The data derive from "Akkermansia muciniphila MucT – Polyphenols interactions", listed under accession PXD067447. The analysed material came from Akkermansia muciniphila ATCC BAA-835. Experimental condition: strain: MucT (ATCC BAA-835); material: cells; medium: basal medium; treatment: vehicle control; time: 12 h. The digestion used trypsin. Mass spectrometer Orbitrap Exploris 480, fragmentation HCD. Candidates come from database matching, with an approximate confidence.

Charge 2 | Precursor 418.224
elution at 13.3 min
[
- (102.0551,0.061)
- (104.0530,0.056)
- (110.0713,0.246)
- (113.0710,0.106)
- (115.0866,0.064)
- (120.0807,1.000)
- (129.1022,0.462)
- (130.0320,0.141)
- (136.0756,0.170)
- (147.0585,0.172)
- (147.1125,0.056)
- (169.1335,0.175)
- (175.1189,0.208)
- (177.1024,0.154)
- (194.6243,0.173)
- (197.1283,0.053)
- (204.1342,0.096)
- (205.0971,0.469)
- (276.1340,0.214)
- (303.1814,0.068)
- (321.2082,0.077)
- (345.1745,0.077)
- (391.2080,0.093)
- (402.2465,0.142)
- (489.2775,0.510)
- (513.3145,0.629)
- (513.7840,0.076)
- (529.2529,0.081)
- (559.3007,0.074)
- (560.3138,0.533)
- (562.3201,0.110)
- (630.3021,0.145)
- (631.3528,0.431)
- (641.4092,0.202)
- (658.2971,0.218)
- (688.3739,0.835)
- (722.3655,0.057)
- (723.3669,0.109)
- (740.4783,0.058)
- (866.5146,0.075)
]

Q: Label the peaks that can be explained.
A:
y_1 +R 175.1189
y_4 +GGI 402.2465
y_5 +S 489.2775
y_6 +A 560.3138
y_7 +A 631.3528
y_8 +G 688.3739
b_2 +FG 205.0971
b_3 +A 276.1340
a_2 177.1024
Imm-F 120.0807

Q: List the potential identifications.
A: FGAASGGIR (secure)
Probable second peptide in the scan: SRFPAYHMNK, 3+, precursor 417.54. Ions: y_1 147.1125, b_3 391.2080, y_4 529.2529, b_5 559.3007, b_6 722.3655